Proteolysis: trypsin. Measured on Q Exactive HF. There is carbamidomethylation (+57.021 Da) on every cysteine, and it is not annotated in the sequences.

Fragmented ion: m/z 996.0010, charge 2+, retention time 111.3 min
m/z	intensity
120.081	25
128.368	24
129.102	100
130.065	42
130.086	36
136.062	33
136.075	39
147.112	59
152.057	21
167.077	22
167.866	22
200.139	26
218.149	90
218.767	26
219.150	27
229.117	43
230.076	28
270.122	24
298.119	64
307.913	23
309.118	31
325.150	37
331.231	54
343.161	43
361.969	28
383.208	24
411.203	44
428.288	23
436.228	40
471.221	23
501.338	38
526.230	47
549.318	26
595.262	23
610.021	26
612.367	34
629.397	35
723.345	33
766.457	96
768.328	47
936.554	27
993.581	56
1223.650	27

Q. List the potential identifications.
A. [-17.0265]-QWLDNQTEGAVHQGIIAK
Match confidence: 99%

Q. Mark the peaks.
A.
y1-H2O	129.102
y1-NH3	130.086
y1	147.112
y2-H2O	200.139
y2	218.149
internal-LD	229.117
internal-DN	230.076
a2	270.122
b2	298.119
y3	331.231
internal-LDN	343.161
a3	383.208
b3	411.203
internal-AVHQ	436.228
internal-LDNQ	471.221
y5	501.338
b4	526.230
y6-NH3	612.367
y6	629.397
y7	766.457
b6	768.328
y9	936.554
y10	993.581